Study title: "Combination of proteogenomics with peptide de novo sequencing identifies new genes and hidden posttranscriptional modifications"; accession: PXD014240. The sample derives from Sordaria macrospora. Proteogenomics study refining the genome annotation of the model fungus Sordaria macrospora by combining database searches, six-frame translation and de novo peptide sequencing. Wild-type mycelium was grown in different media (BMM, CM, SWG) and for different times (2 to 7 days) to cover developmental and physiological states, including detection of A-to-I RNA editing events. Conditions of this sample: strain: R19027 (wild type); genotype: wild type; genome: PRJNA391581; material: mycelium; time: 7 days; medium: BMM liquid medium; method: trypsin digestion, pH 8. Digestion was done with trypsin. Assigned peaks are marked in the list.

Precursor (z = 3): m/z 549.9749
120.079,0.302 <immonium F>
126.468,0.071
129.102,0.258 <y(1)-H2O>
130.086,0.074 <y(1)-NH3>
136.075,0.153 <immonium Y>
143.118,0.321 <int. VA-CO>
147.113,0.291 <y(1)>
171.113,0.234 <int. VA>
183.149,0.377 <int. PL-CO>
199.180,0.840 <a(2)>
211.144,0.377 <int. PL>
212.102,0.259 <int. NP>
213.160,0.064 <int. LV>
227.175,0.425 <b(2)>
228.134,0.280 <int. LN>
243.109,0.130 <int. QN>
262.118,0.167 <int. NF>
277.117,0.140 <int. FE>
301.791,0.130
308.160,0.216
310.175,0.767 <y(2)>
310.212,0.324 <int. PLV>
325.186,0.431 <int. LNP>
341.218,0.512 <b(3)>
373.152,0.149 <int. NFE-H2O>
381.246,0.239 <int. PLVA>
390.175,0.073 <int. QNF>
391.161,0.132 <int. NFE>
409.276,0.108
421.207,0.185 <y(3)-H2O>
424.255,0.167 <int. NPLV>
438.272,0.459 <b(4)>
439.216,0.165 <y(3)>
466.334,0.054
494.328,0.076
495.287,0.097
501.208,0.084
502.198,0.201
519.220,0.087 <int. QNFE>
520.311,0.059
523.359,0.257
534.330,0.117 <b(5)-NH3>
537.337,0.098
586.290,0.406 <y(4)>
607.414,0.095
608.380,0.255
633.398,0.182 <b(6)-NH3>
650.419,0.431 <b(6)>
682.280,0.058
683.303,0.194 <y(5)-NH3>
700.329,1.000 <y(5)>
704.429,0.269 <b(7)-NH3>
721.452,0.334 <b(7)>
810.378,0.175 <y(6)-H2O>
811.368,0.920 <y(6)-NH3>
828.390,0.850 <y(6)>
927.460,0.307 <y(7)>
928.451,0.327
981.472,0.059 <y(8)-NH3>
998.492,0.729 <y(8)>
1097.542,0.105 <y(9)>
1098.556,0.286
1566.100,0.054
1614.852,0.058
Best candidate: LLNPLVAVQNFEYK
Reliability: almost certain
Molecular formula: C78H122N18O21; Mass error: -0.2 ppm; Intensity explained: 85%; Bond coverage: 12 of 13; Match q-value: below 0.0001; From protein: Chitin synthase (SMACR_03109, A0A8S8ZZ70); Residues: 416-429; Residues whose order the peaks leave open: none